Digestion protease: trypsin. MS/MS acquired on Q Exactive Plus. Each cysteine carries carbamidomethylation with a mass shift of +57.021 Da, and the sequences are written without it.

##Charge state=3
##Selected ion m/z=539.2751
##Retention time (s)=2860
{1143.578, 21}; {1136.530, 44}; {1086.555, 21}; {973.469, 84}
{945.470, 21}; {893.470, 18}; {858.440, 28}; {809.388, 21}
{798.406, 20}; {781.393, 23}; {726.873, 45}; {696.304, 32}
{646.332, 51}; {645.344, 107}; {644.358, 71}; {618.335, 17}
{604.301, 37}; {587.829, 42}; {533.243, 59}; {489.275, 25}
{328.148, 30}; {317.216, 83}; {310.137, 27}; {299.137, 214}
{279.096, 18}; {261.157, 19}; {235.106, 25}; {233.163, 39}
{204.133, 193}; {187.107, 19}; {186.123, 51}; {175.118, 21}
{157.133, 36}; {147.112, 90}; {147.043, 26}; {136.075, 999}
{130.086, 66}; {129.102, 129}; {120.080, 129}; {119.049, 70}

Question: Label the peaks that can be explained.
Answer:
- y1 +K, 147.11
- y2 +G, 204.13
- y3 +L, 317.22
- y6 +PTE, 644.36
- y10++, 587.83
- y11++ +D, 645.34
- y12++ +Y, 726.87
- y1-H2O, 129.10
- y1-NH3, 130.09
- y2-H2O, 186.12
- y2-NH3, 187.11
- a2, 299.14
- internal YD, 279.10
- internal PTE-H2O, 310.14
- internal PTE, 328.15
- internal DFNR, 533.24
- imm. F, 120.08
- imm. Y, 136.08

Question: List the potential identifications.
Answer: YYDFNRIPTELGK - almost certain, 99%

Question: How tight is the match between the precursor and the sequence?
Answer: By calculation the m/z is 539.2753, which means an error of -0.5 ppm.

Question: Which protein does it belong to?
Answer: Large ribosomal subunit protein bL21c (rpl21, A0T0G3), residues 20 to 32.

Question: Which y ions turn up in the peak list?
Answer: y1, y2, y3, y6, y10, y11 and y12.